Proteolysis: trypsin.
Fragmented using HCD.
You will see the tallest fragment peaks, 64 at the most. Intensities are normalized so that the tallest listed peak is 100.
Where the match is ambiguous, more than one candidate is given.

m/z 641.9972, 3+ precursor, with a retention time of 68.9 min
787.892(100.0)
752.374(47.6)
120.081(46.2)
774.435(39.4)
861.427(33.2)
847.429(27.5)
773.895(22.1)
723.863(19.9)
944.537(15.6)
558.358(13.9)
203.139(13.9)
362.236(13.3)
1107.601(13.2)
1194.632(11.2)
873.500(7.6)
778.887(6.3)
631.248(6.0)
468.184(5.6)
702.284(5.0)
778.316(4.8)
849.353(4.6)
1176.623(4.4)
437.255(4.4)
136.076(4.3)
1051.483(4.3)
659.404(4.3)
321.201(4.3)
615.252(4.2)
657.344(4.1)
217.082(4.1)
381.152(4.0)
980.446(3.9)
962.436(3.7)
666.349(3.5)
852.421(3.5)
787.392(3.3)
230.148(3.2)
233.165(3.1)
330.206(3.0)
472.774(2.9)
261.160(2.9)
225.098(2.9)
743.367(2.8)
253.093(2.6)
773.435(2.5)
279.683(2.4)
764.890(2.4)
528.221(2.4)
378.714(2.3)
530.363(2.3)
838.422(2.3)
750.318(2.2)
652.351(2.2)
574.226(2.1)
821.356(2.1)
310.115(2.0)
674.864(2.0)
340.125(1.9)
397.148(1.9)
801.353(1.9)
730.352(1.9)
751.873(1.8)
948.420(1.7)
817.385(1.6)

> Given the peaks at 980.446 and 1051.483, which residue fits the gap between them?
The difference is 71.037, which corresponds to alanine (A), residue mass 71.037.

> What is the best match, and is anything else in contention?
(+304.21)-GPVTDVAYSHDGAFLA (0.99)

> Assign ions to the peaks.
imm(F) (120.08), imm(Y) (136.08), y2 (203.14), int. TD (217.08), int. SH (225.10), int. FL-CO (233.17), int. HD (253.09), int. FL (261.16), int. HDG (310.12), int. SHD (340.13), b1 (362.24), int. HDGA (381.15), int. SHDG (397.15), a3 (530.36), b3 (558.36), b10-H2O^2+ (657.34), b4 (659.40), b10^2+ (666.35), b11^2+ (723.86), y7 (730.35), b12-H2O^2+ (743.37), b12^2+ (752.37), b5 (774.44), b13-H2O^2+ (778.89), b13^2+ (787.89), y8 (817.39), b14-H2O^2+ (852.42), b14^2+ (861.43), b6 (873.50), b7 (944.54), y9-H2O (962.44), y9 (980.45), y10 (1051.48), b8 (1107.60), b9-H2O (1176.62), b9 (1194.63)

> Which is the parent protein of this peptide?
WD repeat-containing protein 1 (Wdr1, O88342), residues 490 to 505.

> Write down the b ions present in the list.
b1, b3, b4, b5, b6, b7, b8, b9, b10, b11, b12, b13 and b14.